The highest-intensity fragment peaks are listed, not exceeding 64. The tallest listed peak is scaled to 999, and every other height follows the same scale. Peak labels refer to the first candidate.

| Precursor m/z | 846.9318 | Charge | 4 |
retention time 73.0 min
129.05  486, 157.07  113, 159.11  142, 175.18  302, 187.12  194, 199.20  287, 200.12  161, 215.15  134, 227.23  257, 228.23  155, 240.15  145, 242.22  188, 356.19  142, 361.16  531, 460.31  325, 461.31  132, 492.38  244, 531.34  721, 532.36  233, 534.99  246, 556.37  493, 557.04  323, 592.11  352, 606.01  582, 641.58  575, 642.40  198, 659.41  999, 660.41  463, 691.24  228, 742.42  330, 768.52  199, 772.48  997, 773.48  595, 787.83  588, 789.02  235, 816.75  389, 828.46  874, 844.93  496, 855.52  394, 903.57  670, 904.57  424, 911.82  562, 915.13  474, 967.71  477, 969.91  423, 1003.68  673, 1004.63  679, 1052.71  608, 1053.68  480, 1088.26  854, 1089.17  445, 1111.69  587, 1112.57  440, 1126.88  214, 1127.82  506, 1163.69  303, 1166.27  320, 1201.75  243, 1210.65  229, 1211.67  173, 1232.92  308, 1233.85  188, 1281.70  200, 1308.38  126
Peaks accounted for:
* 157.07 = y1-H2O
* 159.11 = immonium W
* 175.18 = y1
* 199.20 = a2
* 227.23 = b2
* 356.19 = b3
* 361.16 = y2
* 460.31 = y3
* 461.31 = y3 13C
* 492.38 = b8 2+
* 531.34 = y4
* 532.36 = y4 13C
* 556.37 = b10 2+
* 606.01 = b11 2+
* 641.58 = b12 2+
* 659.41 = y5
* 660.41 = y5 13C
* 691.24 = b13 2+
* 742.42 = b6
* 772.48 = y6
* 773.48 = y6 13C
* 828.46 = b23 3+
* 855.52 = b7
* 903.57 = y7
* 904.57 = y7 13C
* 967.71 = y16 2+
* 1004.63 = y8
* 1052.71 = y18 2+
* 1088.26 = y19 2+
* 1111.69 = b10
* 1112.57 = b10 13C
* 1126.88 = b21 2+
* 1166.27 = y21 2+
* 1201.75 = y22 2+
* 1210.65 = b11
* 1211.67 = b11 13C
* 1281.70 = b12
Call: LLEKEEIQAGVAVANEKGDEEQTMLQAVWR 99%
PTMs: none
Monoisotopic mass: 3383.7031 Da
Precursor error: -1.5 ppm
Protein: IQ motif containing GTPase activating protein 3 (Iqgap3, F8VQ29)
Protein positions: 354-383

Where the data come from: The sample comes from Mus musculus. Sample conditions: strain: TX1072 female embryonic stem cell line or derived clone; material: embryonic stem cell nuclear extract; extract: anti-FLAG immunoprecipitation, on-bead digest. The digesting enzyme was trypsin. The instrument in this experiment was Orbitrap Fusion; ions were fragmented by HCD. Low-resolution MS/MS; allow 0.5 m/z on fragment masses.